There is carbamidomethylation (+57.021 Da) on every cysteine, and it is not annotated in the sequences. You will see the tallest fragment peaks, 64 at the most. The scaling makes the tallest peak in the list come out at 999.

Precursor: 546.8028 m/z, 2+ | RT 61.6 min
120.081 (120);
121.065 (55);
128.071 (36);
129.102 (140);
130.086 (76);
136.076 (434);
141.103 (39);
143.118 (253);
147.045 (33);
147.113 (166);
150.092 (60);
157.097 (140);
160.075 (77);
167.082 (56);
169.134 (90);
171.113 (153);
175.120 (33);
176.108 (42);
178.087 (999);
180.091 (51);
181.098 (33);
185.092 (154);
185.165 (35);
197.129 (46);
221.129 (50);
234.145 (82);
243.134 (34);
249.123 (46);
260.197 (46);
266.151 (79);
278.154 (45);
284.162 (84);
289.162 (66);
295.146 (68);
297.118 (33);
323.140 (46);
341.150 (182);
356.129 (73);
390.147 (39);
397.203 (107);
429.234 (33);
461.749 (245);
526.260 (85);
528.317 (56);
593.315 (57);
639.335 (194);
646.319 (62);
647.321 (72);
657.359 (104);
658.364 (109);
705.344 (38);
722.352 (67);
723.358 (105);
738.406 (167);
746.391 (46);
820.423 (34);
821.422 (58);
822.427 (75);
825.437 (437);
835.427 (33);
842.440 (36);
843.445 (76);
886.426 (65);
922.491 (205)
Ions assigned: y1-H2O = 129.102 | y1-NH3 = 130.086 | imm Y = 136.076 | a2 = 143.118 | y1 = 147.113 | b2 = 171.113 | y2 = 234.145 | internal-PSV-H2O = 266.151 | internal-PSV = 284.162 | internal-SVLE = 429.234 | y8++ = 461.749 | y5 = 639.335 | y6 = 738.406 | y7 = 825.437 | y8 = 922.491
Proposed peptide: VAPSVLEYSK
Estimated confidence: high, 99%
Calculated monoisotopic mass: 1091.5863 Da
Precursor mass error: +4.4 ppm
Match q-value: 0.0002
Source protein: TATA-binding protein interacting (TIP20) domain-containing protein (A0A8R2GDZ6)
Location: 254-263
Organism: Bombyx mori
Measured neutral mass: 1091.591 Da

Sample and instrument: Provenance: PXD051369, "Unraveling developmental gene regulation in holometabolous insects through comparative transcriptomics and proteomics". The biological material was derived from Bombyx mori. Cryo-milled whole animals lysed in LDS/DTT, short NuPAGE gel run, in-gel trypsin digestion, C18 StageTips; 50 cm C18 nanoLC, Orbitrap Exploris 480, positive mode, top-20 DDA; MaxQuant LFQ. Experimental condition: material: whole animal; time: egg, freshly laid (white); stage: egg. The digestion used trypsin. Spectra were acquired by HCD fragmentation; the instrument was Orbitrap Exploris 480.